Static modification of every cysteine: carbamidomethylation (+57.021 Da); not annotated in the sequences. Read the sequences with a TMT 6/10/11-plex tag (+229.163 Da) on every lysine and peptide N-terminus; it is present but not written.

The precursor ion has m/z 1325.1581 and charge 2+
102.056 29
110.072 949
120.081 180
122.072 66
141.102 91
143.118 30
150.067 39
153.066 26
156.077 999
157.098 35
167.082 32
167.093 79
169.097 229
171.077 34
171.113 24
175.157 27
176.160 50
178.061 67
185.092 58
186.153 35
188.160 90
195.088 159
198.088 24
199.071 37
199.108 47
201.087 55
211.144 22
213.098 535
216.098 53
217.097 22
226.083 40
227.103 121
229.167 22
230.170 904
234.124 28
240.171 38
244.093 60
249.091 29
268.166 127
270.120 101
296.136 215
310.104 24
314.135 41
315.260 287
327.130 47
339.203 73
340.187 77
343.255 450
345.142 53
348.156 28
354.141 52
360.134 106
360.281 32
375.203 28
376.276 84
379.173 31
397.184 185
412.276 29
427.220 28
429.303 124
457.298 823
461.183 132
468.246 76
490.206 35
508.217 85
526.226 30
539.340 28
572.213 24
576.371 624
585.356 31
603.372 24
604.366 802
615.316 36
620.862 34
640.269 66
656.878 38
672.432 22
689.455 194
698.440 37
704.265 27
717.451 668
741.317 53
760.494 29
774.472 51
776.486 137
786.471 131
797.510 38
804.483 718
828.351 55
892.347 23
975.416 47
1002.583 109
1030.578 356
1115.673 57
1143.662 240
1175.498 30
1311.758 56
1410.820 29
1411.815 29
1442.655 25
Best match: LNFLSPELPAVAEFSTNETM[Oxidation]GH (almost certain, 99%)
Mods: oxidation on M20
Calculated mass: 2648.2995 Da
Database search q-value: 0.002
Protein match: Trifunctional enzyme subunit beta, mitochondrial (Hadhb, Q99JY0)
Location: 205-226
Residues the ladder does not order: P6-E7, P9-A10, A12-F14, S15-T16, N17-E18
Identified fragments:
156.077,y1
213.098,y2
360.134,y3
461.183,y4
704.265,y6
892.347,y8
343.255,b1
457.298,b2
604.366,b3
717.451,b4
804.483,b5
1030.578,b7
1143.662,b8
1311.758,b10
1410.820,b11
195.088,y2-H2O
296.136,y3-CH4SO
397.184,y4-CH4SO
526.226,y5-CH4SO
572.213,y5-H2O
640.269,y6-CH4SO
741.317,y7-CH4SO
828.351,y8-CH4SO
975.416,y9-CH4SO
1175.498,y11-CH4SO
1442.655,y14-CH4SO
786.471,b5-H2O
315.260,a1
429.303,a2
576.371,a3
689.455,a4
776.486,a5
1002.583,a7
1115.673,a8
141.102,internal PA-CO
143.118,internal AV-CO
157.098,internal SP-CO
167.082,internal SP-H2O
169.097,internal PA
171.113,internal AV
185.092,internal SP
198.088,internal TN-H2O
199.108,internal PE-CO
201.087,internal AE
211.144,internal LP
216.098,internal TN
226.083,internal NE-H2O
227.103,internal PE
244.093,internal NE
249.091,internal TM[Oxidation]
268.166,internal PAV
314.135,internal SPE
327.130,internal TNE-H2O
339.203,internal PAVA
340.187,internal PEL
345.142,internal TNE
348.156,internal AEF
375.203,internal NFL
427.220,internal LSPE
468.246,internal PAVAE
615.316,internal PAVAEF
102.056,Imm-E
110.072,Imm-H
120.081,Imm-F
230.170,whole tag
1411.815,b11 M+1

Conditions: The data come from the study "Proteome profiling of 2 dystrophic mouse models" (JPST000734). The sample comes from Mus musculus. Experimental condition: strain: C57BL/6 background; material: tibialis anterior muscle; health: mixed: healthy and Duchenne muscular dystrophy models; time: 16 weeks of age; multiplexed genotypes: wild type, mdx, mdx52 (3 mice each); fraction: IEF fraction 32. The enzyme used for digestion was trypsin. For these measurements the instrument was Q Exactive and fragmentation was done by HCD.